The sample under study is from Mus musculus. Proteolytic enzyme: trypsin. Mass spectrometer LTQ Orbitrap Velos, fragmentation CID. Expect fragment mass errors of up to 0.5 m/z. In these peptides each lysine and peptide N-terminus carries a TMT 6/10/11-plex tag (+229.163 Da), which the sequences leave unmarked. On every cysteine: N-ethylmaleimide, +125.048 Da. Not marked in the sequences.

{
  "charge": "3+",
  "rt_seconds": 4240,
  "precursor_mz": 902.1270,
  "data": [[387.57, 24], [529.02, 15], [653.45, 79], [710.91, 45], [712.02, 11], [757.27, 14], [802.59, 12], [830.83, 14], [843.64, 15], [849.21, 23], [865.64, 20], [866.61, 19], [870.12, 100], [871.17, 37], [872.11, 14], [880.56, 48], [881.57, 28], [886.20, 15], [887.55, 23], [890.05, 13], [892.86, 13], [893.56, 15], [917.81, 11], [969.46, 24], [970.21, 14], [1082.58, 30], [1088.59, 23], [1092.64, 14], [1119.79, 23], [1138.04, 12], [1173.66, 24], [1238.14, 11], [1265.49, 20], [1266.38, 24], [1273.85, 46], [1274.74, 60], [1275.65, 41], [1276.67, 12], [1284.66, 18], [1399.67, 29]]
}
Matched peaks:
y8^2 653.45
y9^2 710.91
b7 1082.58
b10 1399.67
b6 969.46
y17^2 1173.66
y15^2 1088.59
b17^2 1265.49
b9 1284.66
b4 757.27
y16^2 1138.04
y13^2 917.81
First choice: EAVCIVLSDDTCSDEKIR
Est. probability: 99%
Chemical formula: C109[13C]8H192N26[15N]2O40S2 | Theoretical neutral mass: 2703.3501 Da | Mass error: +3.3 ppm | Bond coverage: 10 of 17 | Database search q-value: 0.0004 | Protein match: Transitional endoplasmic reticulum ATPase (Vcp, Q01853) | Protein's organism: Mus musculus